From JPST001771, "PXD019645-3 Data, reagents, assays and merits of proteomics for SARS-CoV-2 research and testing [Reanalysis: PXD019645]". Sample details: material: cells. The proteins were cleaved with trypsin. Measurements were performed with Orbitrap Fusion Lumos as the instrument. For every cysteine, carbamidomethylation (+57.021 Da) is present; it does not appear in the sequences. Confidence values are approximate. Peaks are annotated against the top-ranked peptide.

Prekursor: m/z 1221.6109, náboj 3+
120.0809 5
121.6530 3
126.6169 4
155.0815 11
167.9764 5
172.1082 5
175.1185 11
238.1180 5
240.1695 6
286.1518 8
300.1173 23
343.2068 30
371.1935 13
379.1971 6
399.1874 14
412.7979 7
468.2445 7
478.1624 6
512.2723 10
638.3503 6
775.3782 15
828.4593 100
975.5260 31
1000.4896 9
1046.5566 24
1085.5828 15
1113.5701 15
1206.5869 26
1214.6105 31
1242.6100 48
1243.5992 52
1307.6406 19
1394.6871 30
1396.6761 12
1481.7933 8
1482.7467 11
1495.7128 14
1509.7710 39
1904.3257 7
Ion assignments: immonium F = 120.08 | int. PG = 155.08 | y3(2+) = 172.11 | y1 = 175.12 | b2 = 286.15 | int. PSD = 300.12 | y3 = 343.21 | int. AGLE = 371.19 | int. PSDV = 399.19 | int. PAGLE = 468.24 | int. PSDVL = 512.27 | b7 = 775.38 | y8 = 828.46 | y9 = 975.53 | b10 = 1000.49 | y10 = 1046.56 | b11 = 1113.57 | y11 = 1206.59 | a12 = 1214.61 | b12 = 1242.61 | y12 = 1307.64 | y13 = 1394.69 | b14 = 1396.68 | y14 = 1495.71 | b15 = 1509.77
Best hit: REPSFASPAGLEPGLPSDVLFTSTCAFPSSTLPAR 0.90
Modifications: only the fixed ones
Formula: C163H252N42O52S
Calculated mass: 3661.8086 Da
Precursor error: +0.6 ppm
Intensity explained: 80%
Measured neutral mass: 3661.811 Da